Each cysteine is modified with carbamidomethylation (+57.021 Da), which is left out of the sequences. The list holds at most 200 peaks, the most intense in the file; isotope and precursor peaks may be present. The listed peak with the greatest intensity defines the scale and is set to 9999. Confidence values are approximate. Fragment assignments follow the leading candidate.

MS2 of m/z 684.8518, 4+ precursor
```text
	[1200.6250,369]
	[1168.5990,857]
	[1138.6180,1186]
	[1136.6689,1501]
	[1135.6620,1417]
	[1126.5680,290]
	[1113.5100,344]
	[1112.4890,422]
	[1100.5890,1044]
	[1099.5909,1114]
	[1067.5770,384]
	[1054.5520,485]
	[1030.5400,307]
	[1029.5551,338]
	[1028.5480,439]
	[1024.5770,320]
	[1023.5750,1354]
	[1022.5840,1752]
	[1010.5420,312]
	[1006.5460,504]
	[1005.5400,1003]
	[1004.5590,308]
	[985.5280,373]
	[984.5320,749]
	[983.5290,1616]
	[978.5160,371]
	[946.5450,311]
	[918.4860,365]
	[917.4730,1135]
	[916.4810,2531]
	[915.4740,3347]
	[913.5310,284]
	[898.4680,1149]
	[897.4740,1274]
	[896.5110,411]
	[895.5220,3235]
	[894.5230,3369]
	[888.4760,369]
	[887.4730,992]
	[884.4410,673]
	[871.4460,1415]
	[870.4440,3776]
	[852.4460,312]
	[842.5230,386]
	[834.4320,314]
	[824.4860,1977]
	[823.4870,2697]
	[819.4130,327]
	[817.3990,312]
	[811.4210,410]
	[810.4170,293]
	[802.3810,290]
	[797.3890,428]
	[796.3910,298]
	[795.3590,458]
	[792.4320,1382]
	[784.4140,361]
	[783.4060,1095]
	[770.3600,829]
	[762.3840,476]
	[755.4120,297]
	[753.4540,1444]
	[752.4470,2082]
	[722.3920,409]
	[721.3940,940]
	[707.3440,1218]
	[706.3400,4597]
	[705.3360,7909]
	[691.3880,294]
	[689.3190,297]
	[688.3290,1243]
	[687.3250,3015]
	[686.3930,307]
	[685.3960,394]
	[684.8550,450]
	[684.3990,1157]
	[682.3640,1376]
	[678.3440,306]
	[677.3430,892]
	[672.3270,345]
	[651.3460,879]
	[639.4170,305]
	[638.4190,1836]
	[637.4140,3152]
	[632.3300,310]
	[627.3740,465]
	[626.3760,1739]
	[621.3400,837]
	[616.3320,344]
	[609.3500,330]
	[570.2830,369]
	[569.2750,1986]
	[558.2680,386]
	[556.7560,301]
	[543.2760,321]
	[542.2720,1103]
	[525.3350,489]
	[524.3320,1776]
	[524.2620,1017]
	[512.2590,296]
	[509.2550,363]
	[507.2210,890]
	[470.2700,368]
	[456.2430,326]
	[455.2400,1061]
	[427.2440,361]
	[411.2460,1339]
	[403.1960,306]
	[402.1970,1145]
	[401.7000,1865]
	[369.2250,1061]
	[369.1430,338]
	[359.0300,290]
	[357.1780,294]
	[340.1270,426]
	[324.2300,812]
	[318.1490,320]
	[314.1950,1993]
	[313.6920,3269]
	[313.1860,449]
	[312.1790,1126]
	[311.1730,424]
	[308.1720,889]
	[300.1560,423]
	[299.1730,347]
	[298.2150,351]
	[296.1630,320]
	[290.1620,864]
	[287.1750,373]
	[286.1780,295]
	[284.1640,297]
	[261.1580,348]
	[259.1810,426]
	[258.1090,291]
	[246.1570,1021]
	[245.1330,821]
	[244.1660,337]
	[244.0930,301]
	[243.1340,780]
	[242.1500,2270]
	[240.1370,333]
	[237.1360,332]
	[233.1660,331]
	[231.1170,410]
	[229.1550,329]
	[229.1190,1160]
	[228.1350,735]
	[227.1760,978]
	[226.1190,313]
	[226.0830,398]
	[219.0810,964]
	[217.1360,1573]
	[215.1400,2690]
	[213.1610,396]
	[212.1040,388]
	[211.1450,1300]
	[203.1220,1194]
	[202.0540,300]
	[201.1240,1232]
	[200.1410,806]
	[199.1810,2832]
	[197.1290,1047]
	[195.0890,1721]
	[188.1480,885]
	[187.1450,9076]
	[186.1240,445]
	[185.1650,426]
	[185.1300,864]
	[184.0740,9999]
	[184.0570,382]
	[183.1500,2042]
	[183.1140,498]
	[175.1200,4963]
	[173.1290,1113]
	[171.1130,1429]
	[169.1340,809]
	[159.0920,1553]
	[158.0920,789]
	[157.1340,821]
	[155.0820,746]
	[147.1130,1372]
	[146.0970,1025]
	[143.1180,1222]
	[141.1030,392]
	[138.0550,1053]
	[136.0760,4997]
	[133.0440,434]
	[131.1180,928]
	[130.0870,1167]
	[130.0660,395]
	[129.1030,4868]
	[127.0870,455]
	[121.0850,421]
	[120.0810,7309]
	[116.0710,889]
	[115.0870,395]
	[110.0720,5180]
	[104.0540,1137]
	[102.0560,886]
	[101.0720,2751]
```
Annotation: [(175.1200, "y1"), (246.1570, "y2"), (512.2590, "y4"), (569.2750, "y5"), (682.3640, "y6"), (783.4060, "y7"), (870.4440, "y8"), (983.5290, "y9"), (1054.5520, "y10"), (1168.5990, "y11"), (755.4120, "y14 2+"), (215.1400, "b2"), (286.1780, "b3"), (1113.5100, "b11"), (158.0920, "y1-NH3"), (852.4460, "y8-H2O"), (978.5160, "y19-H2O 2+"), (197.1290, "b2-H2O"), (187.1450, "a2"), (299.1730, "int. NAL"), (308.1720, "int. LGH"), (318.1490, "int. AM[Oxidation]V"), (357.1780, "int. LEN"), (456.2430, "int. NVLE"), (102.0560, "imm E"), (104.0540, "imm M"), (110.0720, "imm H"), (133.0440, "imm C(cam)"), (188.1480, "a2 iso1"), (570.2830, "y5 iso1"), (784.4140, "y7 iso1"), (871.4460, "y8 iso1"), (984.5320, "y9 iso1"), (985.5280, "y9 iso2")]
Leading candidate: TIAM[Oxidation]VCAAHAANVLENALSTLGHEAR, 90%
PTMs: oxidation on M4
Chemical formula: C114H190N36O38S2
Calculated monoisotopic mass: 2735.3483 Da
Matched intensity: 20%
Backbone bonds with an ion: 14 of 25
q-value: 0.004
Source protein: Vacuolar protein sorting-associated protein 74 (NCU06091, Q7S481)
Residues the ladder does not order: T1-I2, M4-A11, V13-E15, H23-E24

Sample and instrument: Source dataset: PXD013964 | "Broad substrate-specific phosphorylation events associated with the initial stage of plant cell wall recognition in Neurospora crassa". Species of origin: Neurospora crassa. Experimental condition: strain: FGSC 2489; genotype: wild type; medium: Vogel's salts, pre-grown on 2% sucrose; treatment: D-xylose; dose: 2 mM; time: 2 minute. Digestion of the proteins employed trypsin. Run on Q Exactive.